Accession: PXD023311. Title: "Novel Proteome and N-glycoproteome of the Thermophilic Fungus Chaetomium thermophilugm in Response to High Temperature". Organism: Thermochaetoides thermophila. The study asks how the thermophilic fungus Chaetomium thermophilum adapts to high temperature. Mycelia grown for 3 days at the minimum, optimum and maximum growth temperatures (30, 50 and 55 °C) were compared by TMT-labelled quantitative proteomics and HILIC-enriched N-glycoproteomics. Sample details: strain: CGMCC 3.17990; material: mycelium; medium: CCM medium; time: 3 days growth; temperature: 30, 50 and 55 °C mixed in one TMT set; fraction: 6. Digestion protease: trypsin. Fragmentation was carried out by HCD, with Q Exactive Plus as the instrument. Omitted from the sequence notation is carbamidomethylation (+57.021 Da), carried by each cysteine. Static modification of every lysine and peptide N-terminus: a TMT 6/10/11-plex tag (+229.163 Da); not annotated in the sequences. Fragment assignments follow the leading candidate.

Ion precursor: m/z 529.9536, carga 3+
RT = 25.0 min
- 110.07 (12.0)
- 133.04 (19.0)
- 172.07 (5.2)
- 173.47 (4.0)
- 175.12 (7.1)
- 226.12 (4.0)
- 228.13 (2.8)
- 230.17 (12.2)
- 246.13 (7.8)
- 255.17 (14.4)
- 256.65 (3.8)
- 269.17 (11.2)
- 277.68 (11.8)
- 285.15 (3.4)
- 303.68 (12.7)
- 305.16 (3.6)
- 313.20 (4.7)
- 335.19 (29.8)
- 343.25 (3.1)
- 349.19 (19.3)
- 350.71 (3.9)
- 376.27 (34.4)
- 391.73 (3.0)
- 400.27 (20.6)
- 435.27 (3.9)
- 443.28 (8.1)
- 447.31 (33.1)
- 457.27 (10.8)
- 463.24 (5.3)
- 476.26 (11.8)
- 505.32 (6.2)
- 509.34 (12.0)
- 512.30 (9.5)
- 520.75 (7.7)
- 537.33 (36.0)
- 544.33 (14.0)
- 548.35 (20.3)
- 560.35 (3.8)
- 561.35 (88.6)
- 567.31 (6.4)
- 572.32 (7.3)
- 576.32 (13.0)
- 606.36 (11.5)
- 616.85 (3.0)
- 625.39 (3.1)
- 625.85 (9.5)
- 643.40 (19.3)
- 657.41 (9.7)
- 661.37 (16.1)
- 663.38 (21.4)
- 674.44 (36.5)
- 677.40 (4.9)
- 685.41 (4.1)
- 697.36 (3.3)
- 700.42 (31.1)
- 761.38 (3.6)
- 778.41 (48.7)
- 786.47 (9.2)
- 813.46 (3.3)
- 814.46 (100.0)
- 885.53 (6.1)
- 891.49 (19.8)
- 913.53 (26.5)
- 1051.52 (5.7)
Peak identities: 778.41 y6, 537.33 b3, 663.38 y5, 400.27 b2, 548.35 y4, 891.49 y7, 349.19 b4^2+, 133.04 immonium C(cam), 230.17 intact tag, 509.34 a3, 110.07 immonium H, 269.17 b3^2+, 520.75 b7^2+, 175.12 y1, 1051.52 y8, 463.24 b6^2+, 435.27 y3, 761.38 y6-NH3, 305.16 y2-NH3, 697.36 b4, 343.25 b1
Sequence: IGHCLN[Deamidated]DLLFR
Confidence: confident
Elemental formula: C68[13C]4H115N18[15N]O19S
Calculated monoisotopic mass: 1586.8442 Da
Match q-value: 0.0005
From protein: Formyltetrahydrofolate deformylase-like protein (CTHT_0010500, G0S0M1)
Protein positions: 98-108